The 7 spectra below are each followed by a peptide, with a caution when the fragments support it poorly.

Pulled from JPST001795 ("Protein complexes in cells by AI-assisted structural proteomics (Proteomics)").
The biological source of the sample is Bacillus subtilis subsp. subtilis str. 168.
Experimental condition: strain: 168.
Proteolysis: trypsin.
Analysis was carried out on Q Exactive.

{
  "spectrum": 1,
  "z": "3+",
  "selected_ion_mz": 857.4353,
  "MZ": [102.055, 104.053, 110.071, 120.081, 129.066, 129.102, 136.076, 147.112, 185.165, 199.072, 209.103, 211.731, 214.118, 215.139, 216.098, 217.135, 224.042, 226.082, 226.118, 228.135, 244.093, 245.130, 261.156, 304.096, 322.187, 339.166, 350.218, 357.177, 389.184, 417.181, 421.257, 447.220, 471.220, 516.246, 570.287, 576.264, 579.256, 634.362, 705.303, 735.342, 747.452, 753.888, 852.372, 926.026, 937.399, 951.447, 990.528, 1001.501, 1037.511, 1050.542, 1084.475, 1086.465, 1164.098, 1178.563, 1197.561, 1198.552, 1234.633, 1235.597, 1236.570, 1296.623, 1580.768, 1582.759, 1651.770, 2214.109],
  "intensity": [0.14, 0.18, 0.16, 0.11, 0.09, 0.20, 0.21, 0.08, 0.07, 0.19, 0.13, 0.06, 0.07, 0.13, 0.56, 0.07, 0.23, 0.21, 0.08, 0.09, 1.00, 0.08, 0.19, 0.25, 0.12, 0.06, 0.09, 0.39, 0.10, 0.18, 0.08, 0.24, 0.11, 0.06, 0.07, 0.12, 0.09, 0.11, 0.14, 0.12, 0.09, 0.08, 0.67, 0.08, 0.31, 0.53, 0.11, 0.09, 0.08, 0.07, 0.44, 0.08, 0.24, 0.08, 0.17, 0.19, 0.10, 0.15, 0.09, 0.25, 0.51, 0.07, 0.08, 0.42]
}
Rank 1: NEINVVLHAPFTGGGLVFEEGENK (99%)
What each peak is: 102.055 immonium E | 110.071 immonium H | 120.081 immonium F | 129.102 y(1)-H2O | 147.112 y(1) | 209.103 int HA | 214.118 int NV | 216.098 a(2) | 217.135 int PF-CO | 226.082 b(2)-H2O | 228.135 int IN | 244.093 b(2) | 245.130 int PF | 261.156 y(2) | 322.187 int LHA | 339.166 b(3)-H2O | 350.218 int VLH | 357.177 b(3) | 421.257 int VLHA | 447.220 y(4) | 471.220 b(4) | 570.287 b(5) | 576.264 y(5) | 705.303 y(6) | 753.888 b(15)++ | 852.372 y(7) | 951.447 y(8) | 990.528 b(9) | 1050.542 y(20)++ | 1164.098 y(22)++ | 1178.563 y(11) | 1235.597 y(12) | 1580.768 y(15) | 2214.109 y(21)

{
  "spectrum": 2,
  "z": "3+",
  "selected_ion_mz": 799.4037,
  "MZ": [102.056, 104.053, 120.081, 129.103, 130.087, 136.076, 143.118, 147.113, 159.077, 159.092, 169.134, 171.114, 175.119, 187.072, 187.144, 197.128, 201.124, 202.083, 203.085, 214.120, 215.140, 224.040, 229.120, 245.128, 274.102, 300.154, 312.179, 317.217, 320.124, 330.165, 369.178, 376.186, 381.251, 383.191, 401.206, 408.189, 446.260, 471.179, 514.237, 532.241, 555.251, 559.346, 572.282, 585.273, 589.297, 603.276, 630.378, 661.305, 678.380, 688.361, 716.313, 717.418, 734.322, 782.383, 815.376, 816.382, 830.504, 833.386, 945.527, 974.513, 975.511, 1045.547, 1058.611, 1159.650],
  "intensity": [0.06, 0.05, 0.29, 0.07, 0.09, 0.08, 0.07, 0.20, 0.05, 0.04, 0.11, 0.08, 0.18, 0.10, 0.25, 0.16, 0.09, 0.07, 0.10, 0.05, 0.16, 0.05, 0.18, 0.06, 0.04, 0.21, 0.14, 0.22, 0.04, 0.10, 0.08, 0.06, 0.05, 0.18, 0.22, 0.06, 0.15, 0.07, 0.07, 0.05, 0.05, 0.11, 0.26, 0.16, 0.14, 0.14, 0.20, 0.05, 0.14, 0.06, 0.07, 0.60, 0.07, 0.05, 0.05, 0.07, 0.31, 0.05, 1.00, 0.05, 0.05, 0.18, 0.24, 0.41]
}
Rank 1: ADLTMAM(ox)VNSGETIDLSAIEGIK isolated at M+1 (85%)
What each peak is: 102.056 immonium E | 104.053 immonium M | 129.103 y(1)-H2O | 130.087 y(1)-NH3 | 143.118 int GI-CO | 147.113 y(1) | 159.077 a(2) | 171.114 int GI | 187.072 b(2) | 187.144 int LT-CO | 197.128 int LT-H2O | 201.124 int LS | 202.083 int NS | 203.085 int MA | 214.120 int VN | 215.140 int LT | 229.120 int DL | 274.102 int SGE | 300.154 b(3) | 317.217 y(3) | 330.165 int DLT | 383.191 b(4)-H2O | 401.206 b(4) | 446.260 y(4) | 514.237 b(5)-H2O | 532.241 b(5) | 559.346 y(5) | 585.273 b(6)-H2O | 603.276 b(6) | 630.378 y(6) | 717.418 y(7) | 830.504 y(8) | 945.527 y(9) | 1058.611 y(10) | 1159.650 y(11)

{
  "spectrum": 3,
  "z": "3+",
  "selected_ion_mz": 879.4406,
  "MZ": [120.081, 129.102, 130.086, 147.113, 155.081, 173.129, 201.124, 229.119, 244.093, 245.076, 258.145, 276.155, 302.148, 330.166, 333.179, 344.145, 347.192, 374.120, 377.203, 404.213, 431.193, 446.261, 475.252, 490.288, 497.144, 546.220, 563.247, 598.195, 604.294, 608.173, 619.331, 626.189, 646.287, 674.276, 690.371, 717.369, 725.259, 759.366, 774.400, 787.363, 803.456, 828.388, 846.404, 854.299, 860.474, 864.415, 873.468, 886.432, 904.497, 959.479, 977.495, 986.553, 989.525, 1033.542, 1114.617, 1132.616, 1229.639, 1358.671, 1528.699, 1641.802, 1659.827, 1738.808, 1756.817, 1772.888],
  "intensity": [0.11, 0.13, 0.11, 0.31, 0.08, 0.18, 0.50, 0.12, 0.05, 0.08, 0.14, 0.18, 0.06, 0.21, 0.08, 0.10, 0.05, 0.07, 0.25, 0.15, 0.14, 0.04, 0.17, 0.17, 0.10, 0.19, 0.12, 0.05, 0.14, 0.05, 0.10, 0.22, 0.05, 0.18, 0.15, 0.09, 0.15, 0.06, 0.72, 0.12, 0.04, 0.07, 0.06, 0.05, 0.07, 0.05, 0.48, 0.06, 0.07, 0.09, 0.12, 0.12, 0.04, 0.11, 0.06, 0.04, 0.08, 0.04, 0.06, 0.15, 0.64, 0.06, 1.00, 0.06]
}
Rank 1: SLEVGSGSFIPGFEDQLVGLEAGAEK (99%)
What each peak is: 120.081 immonium F | 129.102 y(1)-H2O | 130.086 y(1)-NH3 | 147.113 y(1) | 155.081 int PG | 173.129 a(2) | 201.124 b(2) | 229.119 int EV | 244.093 int DQ | 245.076 int ED | 258.145 y(2)-H2O | 276.155 y(2) | 302.148 int PGF | 330.166 b(3) | 347.192 y(3) | 404.213 y(4) | 431.193 int PGFE | 475.252 y(5) | 546.220 int PGFED | 604.294 y(6) | 674.276 int PGFEDQ | 774.400 y(8) | 846.404 b(9)-H2O | 864.415 b(9) | 873.468 y(9) | 959.479 b(10)-H2O | 977.495 b(10) | 986.553 y(10) | 1114.617 y(11) | 1229.639 y(12) | 1358.671 y(13) | 1641.802 y(16)-H2O | 1659.827 y(16)

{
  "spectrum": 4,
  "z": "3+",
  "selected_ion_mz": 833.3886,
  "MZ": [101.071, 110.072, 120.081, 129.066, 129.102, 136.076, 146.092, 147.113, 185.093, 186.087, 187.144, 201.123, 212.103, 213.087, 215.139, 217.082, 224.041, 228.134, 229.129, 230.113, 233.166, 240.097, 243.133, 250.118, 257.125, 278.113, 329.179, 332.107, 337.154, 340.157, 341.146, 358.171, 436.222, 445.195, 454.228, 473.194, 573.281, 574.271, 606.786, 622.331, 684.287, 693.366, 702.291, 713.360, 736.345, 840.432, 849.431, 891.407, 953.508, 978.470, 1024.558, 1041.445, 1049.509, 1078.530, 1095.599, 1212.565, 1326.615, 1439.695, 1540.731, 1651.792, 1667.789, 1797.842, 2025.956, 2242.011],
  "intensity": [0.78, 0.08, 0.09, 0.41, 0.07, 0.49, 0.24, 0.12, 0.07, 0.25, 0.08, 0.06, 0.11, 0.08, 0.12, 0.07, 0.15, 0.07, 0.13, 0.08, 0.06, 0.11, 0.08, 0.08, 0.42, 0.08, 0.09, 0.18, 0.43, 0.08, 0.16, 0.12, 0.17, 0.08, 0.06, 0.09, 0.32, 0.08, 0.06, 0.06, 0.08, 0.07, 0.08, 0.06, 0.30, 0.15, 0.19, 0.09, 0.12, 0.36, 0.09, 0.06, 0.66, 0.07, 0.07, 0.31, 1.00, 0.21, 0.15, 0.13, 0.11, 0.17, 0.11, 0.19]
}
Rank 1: no peptide assigned

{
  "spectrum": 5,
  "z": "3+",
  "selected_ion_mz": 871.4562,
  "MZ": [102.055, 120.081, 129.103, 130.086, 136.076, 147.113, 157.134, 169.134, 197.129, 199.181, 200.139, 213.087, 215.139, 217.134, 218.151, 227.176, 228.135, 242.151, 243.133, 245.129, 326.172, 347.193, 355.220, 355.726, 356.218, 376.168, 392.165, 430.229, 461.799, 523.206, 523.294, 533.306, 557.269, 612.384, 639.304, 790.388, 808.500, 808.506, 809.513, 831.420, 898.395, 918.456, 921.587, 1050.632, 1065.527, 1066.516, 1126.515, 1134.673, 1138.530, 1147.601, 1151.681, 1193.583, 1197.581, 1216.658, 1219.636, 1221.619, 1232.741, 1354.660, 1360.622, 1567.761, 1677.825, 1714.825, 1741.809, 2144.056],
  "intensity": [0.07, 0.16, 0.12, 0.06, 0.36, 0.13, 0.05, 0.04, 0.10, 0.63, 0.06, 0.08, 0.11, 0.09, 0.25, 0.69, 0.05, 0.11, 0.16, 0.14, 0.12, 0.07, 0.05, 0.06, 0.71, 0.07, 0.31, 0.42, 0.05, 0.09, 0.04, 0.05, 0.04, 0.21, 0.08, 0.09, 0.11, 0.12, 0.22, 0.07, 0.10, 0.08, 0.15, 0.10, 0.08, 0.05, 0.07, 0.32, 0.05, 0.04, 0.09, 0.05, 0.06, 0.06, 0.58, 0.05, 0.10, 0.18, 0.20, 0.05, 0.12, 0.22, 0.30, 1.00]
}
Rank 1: LIEIPGFSC[+71.0371]VKPEGAFYLFPN[+0.9840]AK (85%)
What each peak is: 102.055 immonium E | 120.081 immonium F | 129.103 y(1)-H2O | 130.086 y(1)-NH3 | 136.076 immonium Y | 147.113 y(1) | 199.181 a(2) | 200.139 y(2)-H2O | 213.087 int PN[+0.9840] | 215.139 int IE-CO | 217.134 int FP-CO | 218.151 y(2) | 227.176 b(2) | 243.133 int IE | 245.129 int FP | 356.218 b(3) | 430.229 y(4) | 1193.583 y(21)++ | 1354.660 y(12) | 2144.056 y(19)

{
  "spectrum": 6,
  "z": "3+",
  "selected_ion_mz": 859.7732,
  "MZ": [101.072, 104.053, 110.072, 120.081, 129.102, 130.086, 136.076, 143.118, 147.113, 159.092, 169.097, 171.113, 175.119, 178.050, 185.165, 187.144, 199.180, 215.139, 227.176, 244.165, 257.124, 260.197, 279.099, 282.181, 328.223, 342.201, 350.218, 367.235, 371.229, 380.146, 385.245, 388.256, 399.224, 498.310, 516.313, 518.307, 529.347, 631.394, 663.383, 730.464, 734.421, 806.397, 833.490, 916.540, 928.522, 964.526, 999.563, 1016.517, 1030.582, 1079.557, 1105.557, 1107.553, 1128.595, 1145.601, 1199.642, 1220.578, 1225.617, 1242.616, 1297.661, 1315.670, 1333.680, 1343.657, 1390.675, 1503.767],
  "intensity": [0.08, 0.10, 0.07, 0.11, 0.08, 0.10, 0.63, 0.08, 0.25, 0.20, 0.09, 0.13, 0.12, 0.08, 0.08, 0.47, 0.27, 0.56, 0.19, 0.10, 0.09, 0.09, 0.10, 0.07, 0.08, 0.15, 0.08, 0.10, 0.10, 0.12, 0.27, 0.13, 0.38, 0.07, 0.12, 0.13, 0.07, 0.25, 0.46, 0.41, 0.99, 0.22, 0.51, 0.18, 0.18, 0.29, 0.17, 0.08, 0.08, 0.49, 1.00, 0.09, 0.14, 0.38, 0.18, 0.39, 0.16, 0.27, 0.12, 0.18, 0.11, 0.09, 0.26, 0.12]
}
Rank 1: APIVHIVWNDSTYDMVAFQQLK isolated at M+2 (99%)
What each peak is: 101.072 immonium Q | 104.053 immonium M | 110.072 immonium H | 120.081 immonium F | 129.102 y(1)-H2O | 130.086 y(1)-NH3 | 136.076 immonium Y | 143.118 int VA-CO | 147.113 y(1) | 159.092 immonium W | 169.097 b(2) | 171.113 int VA | 257.124 int QQ | 260.197 y(2) | 279.099 int YD | 282.181 b(3) | 350.218 int IVH | 371.229 y(3)-NH3 | 380.146 int TYD | 388.256 y(3) | 516.313 y(4) | 518.307 b(5) | 631.394 b(6) | 663.383 y(5) | 730.464 b(7) | 734.421 y(6) | 806.397 b(14)++ | 833.490 y(7) | 916.540 b(8) | 964.526 y(8) | 1030.582 b(9) | 1079.557 y(9) | 1128.595 b(10)-NH3 | 1145.601 b(10) | 1242.616 y(10) | 1315.670 b(12)-H2O | 1333.680 b(12) | 1343.657 y(11)

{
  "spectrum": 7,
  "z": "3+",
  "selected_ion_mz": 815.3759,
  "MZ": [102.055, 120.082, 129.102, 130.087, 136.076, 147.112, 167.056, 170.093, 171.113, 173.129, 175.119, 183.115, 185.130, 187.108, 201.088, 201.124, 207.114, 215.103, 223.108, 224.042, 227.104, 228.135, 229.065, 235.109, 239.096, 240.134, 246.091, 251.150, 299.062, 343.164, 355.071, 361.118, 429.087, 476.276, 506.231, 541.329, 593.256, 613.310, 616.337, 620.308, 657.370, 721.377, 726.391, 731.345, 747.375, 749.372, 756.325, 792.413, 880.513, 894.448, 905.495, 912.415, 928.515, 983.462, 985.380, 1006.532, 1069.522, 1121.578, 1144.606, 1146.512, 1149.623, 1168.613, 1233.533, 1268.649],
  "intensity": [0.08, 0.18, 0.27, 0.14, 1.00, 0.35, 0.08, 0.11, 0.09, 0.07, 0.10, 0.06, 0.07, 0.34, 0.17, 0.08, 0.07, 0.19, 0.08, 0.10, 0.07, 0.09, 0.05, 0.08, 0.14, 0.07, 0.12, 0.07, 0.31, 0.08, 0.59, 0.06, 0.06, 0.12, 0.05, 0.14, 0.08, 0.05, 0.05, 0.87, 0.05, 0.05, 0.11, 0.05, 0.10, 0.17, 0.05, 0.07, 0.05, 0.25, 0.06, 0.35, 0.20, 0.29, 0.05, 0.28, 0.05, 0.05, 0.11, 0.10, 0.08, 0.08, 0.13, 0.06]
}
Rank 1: DVTNYYNDLISYAYEPGSTMK (90%)
What each peak is: 102.055 immonium E | 129.102 y(1)-H2O | 130.087 y(1)-NH3 | 136.076 immonium Y | 147.112 y(1) | 173.129 int VT-CO | 187.108 a(2) | 201.124 int VT | 207.114 int YA-CO | 215.103 b(2) | 227.104 int EP | 235.109 int YA | 343.164 int NDL | 506.231 y(5)-NH3 | 593.256 b(5) | 620.308 y(6) | 731.345 y(7)-H2O | 756.325 b(6) | 912.415 y(8) | 983.462 y(9) | 985.380 b(8) | 1146.512 y(10) | 1233.533 y(11)